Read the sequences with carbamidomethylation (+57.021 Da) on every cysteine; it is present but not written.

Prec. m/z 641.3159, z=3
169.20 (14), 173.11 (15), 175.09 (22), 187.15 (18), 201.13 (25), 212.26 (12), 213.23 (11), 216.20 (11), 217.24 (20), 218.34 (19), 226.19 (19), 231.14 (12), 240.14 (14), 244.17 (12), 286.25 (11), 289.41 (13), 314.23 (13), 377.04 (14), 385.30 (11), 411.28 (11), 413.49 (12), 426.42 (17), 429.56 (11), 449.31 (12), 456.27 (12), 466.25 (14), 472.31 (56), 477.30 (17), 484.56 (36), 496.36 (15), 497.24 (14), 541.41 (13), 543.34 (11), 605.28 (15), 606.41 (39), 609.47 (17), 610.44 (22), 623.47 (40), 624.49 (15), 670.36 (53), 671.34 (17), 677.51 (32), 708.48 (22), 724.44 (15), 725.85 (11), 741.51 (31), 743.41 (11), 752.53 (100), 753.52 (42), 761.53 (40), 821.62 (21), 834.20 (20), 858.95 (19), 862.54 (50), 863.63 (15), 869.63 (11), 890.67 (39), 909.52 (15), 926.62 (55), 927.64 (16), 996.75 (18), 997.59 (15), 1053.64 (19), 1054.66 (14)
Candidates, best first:
* AAIERPNPFGQAGM[Oxidation]QYR | 99%
Elemental formula: C83H128N26O25S | Calculated monoisotopic mass: 1920.9265 Da | Intensity explained: 34% | Cleavages seen: 11 of 16 | Organism: Deinococcus radiodurans | Neutral mass: 1920.926 Da | Stretches of unproven order: P6-N7, P8-F9, G13-M14, Q15-Y16
Fragment annotation:
y1: 175.09
b7++: 377.04
b4: 385.30
y3-NH3: 449.31
y3: 466.25
b5: 541.41
y5: 670.36
y5 isotope: 671.34
y6-NH3 or a7: 724.44
y6: 741.51
b7: 752.53
b7 isotope: 753.52
y14++: 834.20
y7: 869.63
y15++: 890.67
b9: 996.75
b10: 1053.64
b10 isotope: 1054.66

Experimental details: The enzyme used for digestion was trypsin. Fragmentation mode: HCD. Fragment tolerance: 0.5 m/z.